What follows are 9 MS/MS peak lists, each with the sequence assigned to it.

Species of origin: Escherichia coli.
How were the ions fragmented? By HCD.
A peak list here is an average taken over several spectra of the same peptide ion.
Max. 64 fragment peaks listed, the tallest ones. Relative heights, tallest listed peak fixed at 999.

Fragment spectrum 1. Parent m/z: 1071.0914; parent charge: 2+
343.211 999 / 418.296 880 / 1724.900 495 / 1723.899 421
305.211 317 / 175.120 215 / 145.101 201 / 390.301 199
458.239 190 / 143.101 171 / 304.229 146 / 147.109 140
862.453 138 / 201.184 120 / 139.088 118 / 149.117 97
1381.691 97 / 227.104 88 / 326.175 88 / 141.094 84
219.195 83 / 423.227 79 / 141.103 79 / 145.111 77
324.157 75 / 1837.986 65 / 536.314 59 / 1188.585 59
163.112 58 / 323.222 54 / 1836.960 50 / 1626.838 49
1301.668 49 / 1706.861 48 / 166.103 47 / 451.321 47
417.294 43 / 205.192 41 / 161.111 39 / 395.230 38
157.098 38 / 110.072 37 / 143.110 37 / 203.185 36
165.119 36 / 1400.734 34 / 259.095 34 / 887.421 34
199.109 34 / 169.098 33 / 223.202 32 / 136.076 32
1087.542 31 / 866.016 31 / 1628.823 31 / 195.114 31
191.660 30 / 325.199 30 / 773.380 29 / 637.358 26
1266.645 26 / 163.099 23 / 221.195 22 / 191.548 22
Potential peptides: {"(+304.21)-IPPEVLTSLNSIDDPAR": "99%"}
PTMs: an iTRAQ 8-plex tag on the N-terminus | Matched intensity: 68% | Organism: Escherichia coli | Order not fixed by the main ion series: P3-E4, S8-L9, S11-D13, P15-A16
Identified fragments: internal PA-CO = 141.103, internal PA = 169.098, y1 = 175.120, internal PP = 195.114, internal PE-CO = 199.109, internal PE = 227.104, cleaved tag = 305.211, internal PPE = 324.157, y3-H2O = 325.199, y3-NH3 = 326.175, y3 = 343.211, a1 = 390.301, b1 = 418.296, internal PPEV = 423.227, y4 = 458.239, internal PPEVL = 536.314, internal PPEVLT = 637.358, y7 = 773.380, y16^2 = 862.453, y8 = 887.421, y10 = 1087.542, y11 = 1188.585, y12 = 1301.668, y13 = 1400.734, y15 = 1626.838, y16-NH3 = 1706.861, y16 = 1723.899, y16+i = 1724.900

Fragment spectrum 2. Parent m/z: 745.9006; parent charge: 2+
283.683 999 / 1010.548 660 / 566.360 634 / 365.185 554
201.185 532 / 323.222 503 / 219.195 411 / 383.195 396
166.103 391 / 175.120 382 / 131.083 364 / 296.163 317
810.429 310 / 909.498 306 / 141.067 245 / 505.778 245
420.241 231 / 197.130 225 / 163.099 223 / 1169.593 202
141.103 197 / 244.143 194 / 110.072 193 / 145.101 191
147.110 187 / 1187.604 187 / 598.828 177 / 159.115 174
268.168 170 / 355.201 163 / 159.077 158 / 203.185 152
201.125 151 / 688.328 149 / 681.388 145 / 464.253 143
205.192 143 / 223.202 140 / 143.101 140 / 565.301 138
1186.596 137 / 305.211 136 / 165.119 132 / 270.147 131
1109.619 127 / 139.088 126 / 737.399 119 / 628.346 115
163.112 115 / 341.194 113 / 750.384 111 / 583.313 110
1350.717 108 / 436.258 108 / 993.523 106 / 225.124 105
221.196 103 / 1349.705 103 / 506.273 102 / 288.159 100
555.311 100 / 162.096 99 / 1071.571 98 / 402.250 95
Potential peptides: {"(+304.21)-DQAMIPEVQR": "90%"}
PTMs: an iTRAQ 8-plex tag on the N-terminus | Matched intensity: 9% | Organism: Escherichia coli | Order not fixed by the main ion series: Q2-M4, P6-E7, V8-Q9
Identified fragments: y1 = 175.120, cleaved tag = 305.211, y3 = 402.250, b1 = 420.241, y5 = 628.346, p-NH3^2 = 737.399, b4 = 750.384, y9 = 1071.571

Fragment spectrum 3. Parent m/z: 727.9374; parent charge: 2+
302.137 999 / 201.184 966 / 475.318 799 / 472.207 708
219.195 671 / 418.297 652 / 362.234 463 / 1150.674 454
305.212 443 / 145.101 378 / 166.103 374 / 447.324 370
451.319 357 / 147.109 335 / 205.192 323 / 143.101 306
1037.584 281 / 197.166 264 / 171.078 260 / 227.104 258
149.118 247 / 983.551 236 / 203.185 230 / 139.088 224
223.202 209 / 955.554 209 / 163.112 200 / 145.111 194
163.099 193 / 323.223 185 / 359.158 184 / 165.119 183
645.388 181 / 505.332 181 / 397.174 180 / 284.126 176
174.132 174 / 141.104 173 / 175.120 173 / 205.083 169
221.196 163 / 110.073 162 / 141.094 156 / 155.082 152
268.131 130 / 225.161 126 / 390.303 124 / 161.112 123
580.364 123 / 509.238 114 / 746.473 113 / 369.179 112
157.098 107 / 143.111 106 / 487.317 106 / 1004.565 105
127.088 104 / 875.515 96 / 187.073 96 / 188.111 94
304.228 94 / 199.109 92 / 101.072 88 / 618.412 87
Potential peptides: {"(+304.21)-ISLQEEK(+304.21)": "90%"}
PTMs: an iTRAQ 8-plex tag on the N-terminus and an iTRAQ 8-plex tag on K7 | Matched intensity: 17% | Organism: Escherichia coli | Order not fixed by the main ion series: none
Identified fragments: imm(Q) = 101.072, cleaved tag = 305.212, a1 = 390.303, b1 = 418.297, y1 = 451.319, b2-H2O = 487.317, b2 = 505.332, y2 = 580.364, b3 = 618.412, b4 = 746.473, b5 = 875.515, b6 = 1004.565, y6 = 1037.584

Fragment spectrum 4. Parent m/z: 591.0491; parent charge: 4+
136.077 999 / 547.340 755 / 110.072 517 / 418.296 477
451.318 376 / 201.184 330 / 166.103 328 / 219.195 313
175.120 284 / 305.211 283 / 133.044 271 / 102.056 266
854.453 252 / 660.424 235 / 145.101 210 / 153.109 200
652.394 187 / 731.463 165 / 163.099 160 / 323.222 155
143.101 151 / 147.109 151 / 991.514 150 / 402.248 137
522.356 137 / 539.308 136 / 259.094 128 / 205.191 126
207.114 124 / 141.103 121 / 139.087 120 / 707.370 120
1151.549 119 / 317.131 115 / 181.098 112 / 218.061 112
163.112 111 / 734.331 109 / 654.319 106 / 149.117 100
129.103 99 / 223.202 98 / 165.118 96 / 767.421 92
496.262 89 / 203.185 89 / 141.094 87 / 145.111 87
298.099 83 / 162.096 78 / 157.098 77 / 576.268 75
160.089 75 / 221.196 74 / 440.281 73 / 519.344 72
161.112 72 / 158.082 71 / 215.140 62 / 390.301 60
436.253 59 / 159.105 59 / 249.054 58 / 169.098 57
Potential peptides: {"(+304.21)-IEIAYC(+57.02)GVC(+57.02)HSDLHQVR": "99%"}
PTMs: an iTRAQ 8-plex tag on the N-terminus, carbamidomethylation on C6 and carbamidomethylation on C9 | Matched intensity: 57% | Organism: Escherichia coli | Order not fixed by the main ion series: G7-V8, Q15-V16
Identified fragments: imm(E) = 102.056, imm(H) = 110.072, internal GV-CO = 129.103, imm(C(cam)) = 133.044, imm(Y) = 136.077, internal GV = 157.098, y1 = 175.120, internal C(+57.02)G = 218.061, internal C(+57.02)H = 298.099, cleaved tag = 305.211, internal C(+57.02)GV = 317.131, a1 = 390.301, y3 = 402.248, b1 = 418.296, y8^2 = 496.262, a2 = 519.344, y4 = 539.308, b2 = 547.340, y9^2 = 576.268, y5 = 652.394, y11^2 = 654.319, b3 = 660.424, b4 = 731.463, y12^2 = 734.331, y6 = 767.421, y7 = 854.453, y8 = 991.514, y9 = 1151.549

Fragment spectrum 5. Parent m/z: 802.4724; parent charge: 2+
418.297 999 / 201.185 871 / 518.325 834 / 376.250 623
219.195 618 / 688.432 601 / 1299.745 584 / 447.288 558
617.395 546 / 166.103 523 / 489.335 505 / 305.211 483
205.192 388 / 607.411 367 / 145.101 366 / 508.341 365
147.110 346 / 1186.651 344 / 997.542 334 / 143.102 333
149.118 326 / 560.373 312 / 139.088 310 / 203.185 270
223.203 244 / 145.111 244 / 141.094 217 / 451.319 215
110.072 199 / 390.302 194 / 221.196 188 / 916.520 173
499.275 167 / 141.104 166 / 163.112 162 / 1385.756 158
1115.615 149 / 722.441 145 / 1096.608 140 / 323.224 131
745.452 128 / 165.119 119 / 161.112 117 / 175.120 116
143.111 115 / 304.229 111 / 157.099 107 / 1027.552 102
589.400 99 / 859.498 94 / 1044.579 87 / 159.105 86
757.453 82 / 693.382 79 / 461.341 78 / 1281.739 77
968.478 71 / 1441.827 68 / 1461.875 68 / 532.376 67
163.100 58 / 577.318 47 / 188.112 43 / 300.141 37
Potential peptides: {"(+304.21)-IAAQGHDVGK(+304.21)": "99%"}
PTMs: an iTRAQ 8-plex tag on the N-terminus and an iTRAQ 8-plex tag on K10 | Matched intensity: 38% | Organism: Escherichia coli | Order not fixed by the main ion series: none
Identified fragments: imm(H) = 110.072, cleaved tag = 305.211, a1 = 390.302, b1 = 418.297, y1 = 451.319, a2 = 461.341, b2 = 489.335, b7^2 = 499.275, y2 = 508.341, a3 = 532.376, b3 = 560.373, b9^2 = 577.318, y3-H2O = 589.400, y3 = 607.411, b4 = 688.432, y4 = 722.441, b5 = 745.452, y5 = 859.498, y6 = 916.520, b7 = 997.542, y7-NH3 = 1027.552, y7 = 1044.579, b8 = 1096.608, y8 = 1115.615, y9 = 1186.651

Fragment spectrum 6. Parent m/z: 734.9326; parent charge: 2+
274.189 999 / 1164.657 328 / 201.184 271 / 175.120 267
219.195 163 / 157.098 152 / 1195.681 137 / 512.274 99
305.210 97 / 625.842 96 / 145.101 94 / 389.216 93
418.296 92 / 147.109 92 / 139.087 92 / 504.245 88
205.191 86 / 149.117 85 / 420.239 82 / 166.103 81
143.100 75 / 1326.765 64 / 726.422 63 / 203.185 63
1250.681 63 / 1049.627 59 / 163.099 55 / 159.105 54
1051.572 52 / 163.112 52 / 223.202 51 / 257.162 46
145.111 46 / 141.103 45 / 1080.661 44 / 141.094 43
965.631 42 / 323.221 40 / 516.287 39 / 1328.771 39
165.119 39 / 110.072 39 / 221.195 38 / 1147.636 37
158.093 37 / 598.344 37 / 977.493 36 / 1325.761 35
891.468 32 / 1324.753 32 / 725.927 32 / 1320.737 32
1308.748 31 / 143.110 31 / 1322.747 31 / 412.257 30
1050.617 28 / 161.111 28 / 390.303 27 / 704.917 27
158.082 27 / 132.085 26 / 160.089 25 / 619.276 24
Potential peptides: {"(+304.21)-IK(+304.21)DDDVR": "99%"}
PTMs: an iTRAQ 8-plex tag on the N-terminus and an iTRAQ 8-plex tag on K2 | Matched intensity: 41% | Organism: Escherichia coli | Order not fixed by the main ion series: none
Identified fragments: y1-NH3 = 158.093, y1 = 175.120, y2-NH3 = 257.162, y2 = 274.189, cleaved tag = 305.210, y3 = 389.216, a1 = 390.303, b1 = 418.296, y4 = 504.245, b5^2 = 598.344, y5 = 619.276, p-H2O^2 = 725.927, p-NH3^2 = 726.422, b3 = 965.631, y6 = 1051.572, b4 = 1080.661, b5 = 1195.681

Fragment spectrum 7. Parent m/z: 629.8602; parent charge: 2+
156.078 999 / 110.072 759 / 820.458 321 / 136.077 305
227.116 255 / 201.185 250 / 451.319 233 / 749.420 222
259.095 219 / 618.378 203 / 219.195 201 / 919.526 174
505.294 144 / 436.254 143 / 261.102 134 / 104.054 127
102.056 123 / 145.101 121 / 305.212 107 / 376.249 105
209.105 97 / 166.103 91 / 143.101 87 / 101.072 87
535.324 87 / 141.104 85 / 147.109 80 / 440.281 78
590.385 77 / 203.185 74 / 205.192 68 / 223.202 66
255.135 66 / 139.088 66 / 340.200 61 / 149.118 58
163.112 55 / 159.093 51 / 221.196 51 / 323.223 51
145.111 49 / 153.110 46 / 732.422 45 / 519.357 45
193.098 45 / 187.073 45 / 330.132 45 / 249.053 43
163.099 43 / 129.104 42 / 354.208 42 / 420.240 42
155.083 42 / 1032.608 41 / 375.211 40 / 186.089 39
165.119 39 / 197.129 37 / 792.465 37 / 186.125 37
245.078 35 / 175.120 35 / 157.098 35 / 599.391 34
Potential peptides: {"(+304.21)-AELMAVLAH": "99%"}
PTMs: an iTRAQ 8-plex tag on the N-terminus | Matched intensity: 51% | Organism: Escherichia coli | Order not fixed by the main ion series: none
Identified fragments: imm(E) = 102.056, imm(M) = 104.054, imm(H) = 110.072, y1 = 156.078, y2-H2O = 209.105, y2 = 227.116, cleaved tag = 305.212, y3 = 340.200, b1 = 376.249, b2 = 505.294, a3 = 590.385, b3 = 618.378, b4 = 749.420, a5 = 792.465, b5 = 820.458, b6 = 919.526, b7 = 1032.608

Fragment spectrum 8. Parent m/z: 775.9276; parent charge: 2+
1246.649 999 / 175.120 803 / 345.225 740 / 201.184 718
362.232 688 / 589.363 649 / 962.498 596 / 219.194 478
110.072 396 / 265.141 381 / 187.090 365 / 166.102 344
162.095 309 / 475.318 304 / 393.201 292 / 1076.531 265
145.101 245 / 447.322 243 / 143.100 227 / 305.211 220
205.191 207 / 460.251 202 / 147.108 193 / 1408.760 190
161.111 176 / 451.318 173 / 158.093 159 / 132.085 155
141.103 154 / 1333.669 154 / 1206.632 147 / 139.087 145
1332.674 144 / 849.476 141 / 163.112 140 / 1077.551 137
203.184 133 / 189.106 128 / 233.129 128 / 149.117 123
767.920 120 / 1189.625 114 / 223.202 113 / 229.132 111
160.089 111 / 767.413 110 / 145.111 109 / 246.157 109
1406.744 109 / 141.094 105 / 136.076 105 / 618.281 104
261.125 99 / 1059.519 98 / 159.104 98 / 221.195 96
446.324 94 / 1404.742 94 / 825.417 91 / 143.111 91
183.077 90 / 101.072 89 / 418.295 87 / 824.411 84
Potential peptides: {"(+304.21)-GLNPYIEDVAR": "99%"}
PTMs: an iTRAQ 8-plex tag on the N-terminus | Matched intensity: 42% | Organism: Escherichia coli | Order not fixed by the main ion series: P4-Y5, I6-E7
Identified fragments: imm(Y) = 136.076, y1-NH3 = 158.093, y1 = 175.120, y2-NH3 = 229.132, y2 = 246.157, cleaved tag = 305.211, y3 = 345.225, b1 = 362.232, a2 = 447.322, y4 = 460.251, b2 = 475.318, b3 = 589.363, internal PYIED = 618.281, p-NH3^2 = 767.413, p-NH3^2+i = 767.920, b5 = 849.476, y8 = 962.498, y9-NH3 = 1059.519, y9 = 1076.531, y9+i = 1077.551, y10 = 1189.625, b8 = 1206.632

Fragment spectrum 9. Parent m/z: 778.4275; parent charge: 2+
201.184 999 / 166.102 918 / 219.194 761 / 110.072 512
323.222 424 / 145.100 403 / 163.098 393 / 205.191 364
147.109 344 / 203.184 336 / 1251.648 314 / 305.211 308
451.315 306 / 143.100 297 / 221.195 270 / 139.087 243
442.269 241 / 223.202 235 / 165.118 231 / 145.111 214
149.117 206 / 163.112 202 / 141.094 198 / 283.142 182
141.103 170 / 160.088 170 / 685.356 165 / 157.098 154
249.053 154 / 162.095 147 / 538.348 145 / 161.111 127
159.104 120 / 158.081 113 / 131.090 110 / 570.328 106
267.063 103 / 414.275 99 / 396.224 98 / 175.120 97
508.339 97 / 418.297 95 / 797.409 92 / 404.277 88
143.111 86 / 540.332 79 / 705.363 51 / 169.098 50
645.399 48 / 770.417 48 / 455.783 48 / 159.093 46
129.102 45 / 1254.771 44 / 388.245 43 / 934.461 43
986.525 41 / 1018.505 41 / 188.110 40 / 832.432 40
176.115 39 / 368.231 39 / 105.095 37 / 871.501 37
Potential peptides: {"(+304.21)-HQDFWSK(+304.21)": "90%"}
PTMs: an iTRAQ 8-plex tag on the N-terminus and an iTRAQ 8-plex tag on K7 | Matched intensity: 17% | Organism: Escherichia coli | Order not fixed by the main ion series: none
Identified fragments: imm(H) = 110.072, imm(W) = 159.093, cleaved tag = 305.211, a1 = 414.275, b1 = 442.269, y1 = 451.315, y2 = 538.348, b2 = 570.328, b3 = 685.356, b4 = 832.432, y4 = 871.501, y5 = 986.525, b5 = 1018.505